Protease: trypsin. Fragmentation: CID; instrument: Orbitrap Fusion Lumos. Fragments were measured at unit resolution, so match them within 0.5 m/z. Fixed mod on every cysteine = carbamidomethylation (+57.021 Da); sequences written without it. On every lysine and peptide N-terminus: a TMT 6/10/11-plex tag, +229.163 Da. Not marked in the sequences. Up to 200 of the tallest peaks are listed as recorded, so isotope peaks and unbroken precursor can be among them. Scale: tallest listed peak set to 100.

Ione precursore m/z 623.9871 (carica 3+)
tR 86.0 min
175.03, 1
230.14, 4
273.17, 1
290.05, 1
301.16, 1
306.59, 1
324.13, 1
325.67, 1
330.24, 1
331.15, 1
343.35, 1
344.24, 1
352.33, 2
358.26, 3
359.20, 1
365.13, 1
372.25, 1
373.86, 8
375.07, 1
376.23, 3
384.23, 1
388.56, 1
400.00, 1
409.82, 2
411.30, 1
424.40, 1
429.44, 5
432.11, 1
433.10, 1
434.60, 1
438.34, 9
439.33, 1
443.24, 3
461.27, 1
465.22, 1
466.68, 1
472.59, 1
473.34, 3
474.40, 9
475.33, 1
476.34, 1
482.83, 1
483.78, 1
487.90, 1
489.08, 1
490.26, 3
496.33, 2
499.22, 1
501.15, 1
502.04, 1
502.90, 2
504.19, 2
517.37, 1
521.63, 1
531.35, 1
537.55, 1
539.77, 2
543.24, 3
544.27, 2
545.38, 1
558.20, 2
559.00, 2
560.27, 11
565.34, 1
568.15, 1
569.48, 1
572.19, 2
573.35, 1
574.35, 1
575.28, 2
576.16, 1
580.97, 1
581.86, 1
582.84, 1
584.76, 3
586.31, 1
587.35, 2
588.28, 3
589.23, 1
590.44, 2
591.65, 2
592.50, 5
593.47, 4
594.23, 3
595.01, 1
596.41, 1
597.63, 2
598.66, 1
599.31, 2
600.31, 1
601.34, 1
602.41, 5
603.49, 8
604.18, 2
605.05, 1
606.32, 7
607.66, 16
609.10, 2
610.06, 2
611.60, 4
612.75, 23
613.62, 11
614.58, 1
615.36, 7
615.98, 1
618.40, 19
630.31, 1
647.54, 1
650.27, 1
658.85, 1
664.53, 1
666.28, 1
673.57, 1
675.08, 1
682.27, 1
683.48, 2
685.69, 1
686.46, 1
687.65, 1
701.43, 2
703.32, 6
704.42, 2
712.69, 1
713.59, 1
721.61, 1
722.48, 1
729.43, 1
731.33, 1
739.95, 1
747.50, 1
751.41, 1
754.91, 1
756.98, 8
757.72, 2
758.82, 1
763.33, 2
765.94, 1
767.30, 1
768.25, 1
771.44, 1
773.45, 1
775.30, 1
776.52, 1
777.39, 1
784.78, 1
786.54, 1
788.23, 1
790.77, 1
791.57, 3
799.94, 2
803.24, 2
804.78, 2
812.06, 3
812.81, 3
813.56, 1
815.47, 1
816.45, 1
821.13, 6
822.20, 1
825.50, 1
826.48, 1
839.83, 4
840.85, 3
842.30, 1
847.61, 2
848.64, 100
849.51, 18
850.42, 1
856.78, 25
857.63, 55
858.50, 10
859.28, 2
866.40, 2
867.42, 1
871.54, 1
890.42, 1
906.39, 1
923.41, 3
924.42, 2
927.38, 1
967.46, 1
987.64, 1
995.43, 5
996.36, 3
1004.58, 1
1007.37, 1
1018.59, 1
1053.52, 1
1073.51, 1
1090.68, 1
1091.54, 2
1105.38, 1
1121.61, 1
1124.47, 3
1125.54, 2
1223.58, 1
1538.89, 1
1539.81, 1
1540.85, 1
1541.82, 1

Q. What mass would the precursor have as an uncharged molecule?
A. 1868.939 Da, where the mass equals 3 times (m/z − 1.00728).

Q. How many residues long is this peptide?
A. Residues: 11.

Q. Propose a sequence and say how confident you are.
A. QANCYEEVKDR
ID confidence: very high
Runners-up: n/a

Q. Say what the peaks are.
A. 358.26: b(1), 359.20: b(1) M+1, 373.86: y(4)++, 438.34: y(5)++, 543.24: b(3), 544.27: b(3) M+1, 603.49: b(8)-H2O++, 612.75: b(8)++, 618.40: parent-H2O+++, 703.32: b(4), 704.42: b(4) M+1, 756.98: y(10)++, 848.64: b(10)++, 995.43: b(6), 996.36: b(6) M+1, 1124.47: b(7)

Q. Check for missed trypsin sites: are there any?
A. The number of missed sites is 1: after K9.